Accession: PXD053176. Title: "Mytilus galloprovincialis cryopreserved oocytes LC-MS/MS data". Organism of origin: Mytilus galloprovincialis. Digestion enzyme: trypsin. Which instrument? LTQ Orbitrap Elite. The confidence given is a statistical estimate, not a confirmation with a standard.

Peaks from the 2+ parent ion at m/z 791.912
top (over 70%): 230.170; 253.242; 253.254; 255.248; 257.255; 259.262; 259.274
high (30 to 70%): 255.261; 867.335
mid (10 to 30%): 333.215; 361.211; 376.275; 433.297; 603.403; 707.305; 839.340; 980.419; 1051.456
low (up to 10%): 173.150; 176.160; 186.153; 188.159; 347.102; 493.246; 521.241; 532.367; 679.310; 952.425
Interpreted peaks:
376.275,y(1)+
433.297,y(2)+
532.367,y(3)+
603.403,y(4)+
361.211,b(1)+
521.241,b(2)+
707.305,b(4)+
867.335,b(5)+
980.419,b(6)+
1051.456,b(7)+
333.215,a(1)+
493.246,a(2)+
679.310,a(4)+
839.340,a(5)+
952.425,a(6)+
230.170,cleaved tag
Peptide: [TMT6plex]-MC[Carbamidomethyl]GEC[Carbamidomethyl]IAVGK[TMT6plex]
ID confidence: 99%
PTMs: a TMT 6/10/11-plex tag on the N-terminus, carbamidomethylation on C2, carbamidomethylation on C5 and a TMT 6/10/11-plex tag on K10
Elemental formula: C60[13C]8H117N15[15N]2O19S3
Matched intensity: 34%
Bonds covered: 8 of 9
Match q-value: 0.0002
Source protein: Integrin beta (MGAL_10B081460, A0A8B6DS00)
Position in protein: 39-48
Species: Mytilus galloprovincialis
Neutral mass: 1581.809 Da
Order taken from the database: G3-E4